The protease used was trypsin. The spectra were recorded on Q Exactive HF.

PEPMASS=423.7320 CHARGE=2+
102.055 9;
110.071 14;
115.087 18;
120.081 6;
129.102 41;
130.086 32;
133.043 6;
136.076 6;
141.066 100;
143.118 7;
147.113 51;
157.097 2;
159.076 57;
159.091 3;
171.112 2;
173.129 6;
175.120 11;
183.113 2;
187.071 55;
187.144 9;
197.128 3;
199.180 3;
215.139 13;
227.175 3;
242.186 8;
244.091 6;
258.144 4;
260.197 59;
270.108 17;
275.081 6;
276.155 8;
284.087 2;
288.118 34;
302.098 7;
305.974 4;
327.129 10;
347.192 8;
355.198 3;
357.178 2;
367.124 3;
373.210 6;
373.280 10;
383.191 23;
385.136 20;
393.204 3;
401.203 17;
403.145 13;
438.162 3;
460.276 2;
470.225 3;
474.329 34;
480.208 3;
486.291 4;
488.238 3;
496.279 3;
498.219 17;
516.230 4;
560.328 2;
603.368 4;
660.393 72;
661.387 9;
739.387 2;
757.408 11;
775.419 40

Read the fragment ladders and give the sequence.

At charge 2+, a precursor m/z of 423.7320 gives a neutral mass of 845.449 Da.

Reading the y ions from the C-terminus, with water plus a proton (19.018) as the start:
y1 147.113: +128.095 = K
y2 260.197: +113.084 = L/I
y3 373.280: +113.083 = L/I
y4 474.329: +101.049 = T
y5 603.368: +129.039 = E
y6 660.393: +57.025 = G
y7 775.419: +115.026 = D
MH+ exceeds the last y ion by 71.04, corresponding to A

b ladder as read from the N-terminus, with a proton (1.007) as the base:
b? 187.071: +186.064 = a gap that may be W, or A + D, or E + G (this step gives no order)
b? 244.091: +57.020 = G

Spectrum assigned to ADGETILK (calc. 845.449 Da). The steps do not tell L from I, so the letters chosen there are not shown by the ladders.

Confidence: 0.99
Assignments:
147.113,y1
260.197,y2
373.280,y3
474.329,y4
603.368,y5
660.393,y6
775.419,y7
187.071,b2
244.091,b3
129.102,y1-H2O
130.086,y1-NH3
242.186,y2-H2O
757.408,y7-H2O
159.076,a2
187.144,internal TI-CO
197.128,internal TI-H2O
199.180,internal IL-CO
215.139,internal TI
227.175,internal IL
270.108,internal GET-H2O
284.087,internal DGE-H2O
288.118,internal GET
302.098,internal DGE
401.203,internal GETI
403.145,internal DGET
102.055,immonium E